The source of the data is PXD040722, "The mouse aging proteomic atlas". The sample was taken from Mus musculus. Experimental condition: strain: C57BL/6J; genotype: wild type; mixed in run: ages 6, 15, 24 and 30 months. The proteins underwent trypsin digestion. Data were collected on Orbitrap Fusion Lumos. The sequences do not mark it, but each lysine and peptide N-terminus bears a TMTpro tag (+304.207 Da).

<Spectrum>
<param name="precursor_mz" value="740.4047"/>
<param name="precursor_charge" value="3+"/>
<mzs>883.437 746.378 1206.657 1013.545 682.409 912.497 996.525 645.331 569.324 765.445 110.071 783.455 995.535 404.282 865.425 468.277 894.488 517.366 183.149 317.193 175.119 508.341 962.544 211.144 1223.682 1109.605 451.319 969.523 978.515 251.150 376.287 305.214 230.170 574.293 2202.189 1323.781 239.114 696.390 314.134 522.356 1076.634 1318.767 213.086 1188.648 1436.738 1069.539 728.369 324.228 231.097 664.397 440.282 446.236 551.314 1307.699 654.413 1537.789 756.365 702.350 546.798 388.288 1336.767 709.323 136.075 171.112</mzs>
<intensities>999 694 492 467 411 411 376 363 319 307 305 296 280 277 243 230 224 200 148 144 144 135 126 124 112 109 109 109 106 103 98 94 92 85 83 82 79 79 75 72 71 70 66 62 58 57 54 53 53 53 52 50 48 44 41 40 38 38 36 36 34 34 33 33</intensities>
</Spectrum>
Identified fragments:
mz,ion
175.119,y1 +R
317.193,y3 +AA
446.236,y4 +E
574.293,y5 +Q
645.331,y6 +A
746.378,y7 +T
883.437,y8 +H
996.525,y9 +L
1109.605,y10 +L
1206.657,y11 +P
1307.699,y12 +T
1436.738,y13 +E
1537.789,y14 +T
468.277,b1 +Y
569.324,b2 +T
682.409,b3 +L
783.455,b4 +T
912.497,b5 +E
1013.545,b6 +T
1223.682,b8 +PL
1336.767,b9 +L
728.369,y7-18
865.425,y8-18
978.515,y9-18
546.798,y10-17^2
1188.648,y11-18
551.314,b2-18
664.397,b3-18
765.445,b4-18
894.488,b5-18
995.535,b6-18
1318.767,b9-18
440.282,a1
654.413,a3
183.149,internal PL-28
211.144,internal PL
213.086,internal TE-18
231.097,internal TE
239.114,internal HT
251.150,internal LH
324.228,internal PLL
110.071,imm(H)
136.075,imm(Y)
305.214,tag ion
Ranked matches:
* YTLTETPLLHTAQEAAR | 0.99
Modifications: only the fixed ones; Calculated mass: 2218.1918 Da; Error: +0.2 ppm; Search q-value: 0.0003